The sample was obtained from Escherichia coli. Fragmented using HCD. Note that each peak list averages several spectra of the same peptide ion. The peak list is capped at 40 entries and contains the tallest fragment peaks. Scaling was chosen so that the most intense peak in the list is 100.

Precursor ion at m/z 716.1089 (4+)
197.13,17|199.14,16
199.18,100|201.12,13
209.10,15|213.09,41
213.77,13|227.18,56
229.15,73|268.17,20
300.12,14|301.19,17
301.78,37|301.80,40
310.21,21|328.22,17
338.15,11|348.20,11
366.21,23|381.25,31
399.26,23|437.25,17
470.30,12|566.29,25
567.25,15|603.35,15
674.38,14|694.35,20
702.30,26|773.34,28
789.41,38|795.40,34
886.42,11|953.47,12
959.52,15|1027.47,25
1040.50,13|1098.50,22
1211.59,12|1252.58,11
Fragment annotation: {"229.15": "y2", "366.21": "y3", "437.25": "y4", "566.29": "y5", "694.35": "y6", "795.40": "y7", "953.47": "y9", "1040.50": "y10", "1252.58": "y12", "227.18": "b2", "328.22": "b3", "399.26": "b4", "348.20": "y3-H2O", "310.21": "b3-H2O", "381.25": "b4-H2O", "199.18": "a2", "197.13": "PV internal", "209.10": "AH internal", "213.09": "PD internal", "300.12": "PDS internal", "338.15": "EAH internal"}
Rank 1: LLTALAGMSAAHFPVEPDSGTTQEAHPL, strong
Formula: C126H197N33O41S; Calculated monoisotopic mass: 2860.4065 Da; Explained intensity: 60%; Backbone bonds with an ion: 12 of 27; From protein: Putative aminopeptidase SgcX (sgcX, P39366); Organism: Escherichia coli; Order not shown by the fragments: L5-E16, P17-D18, G20-T21, P27-L28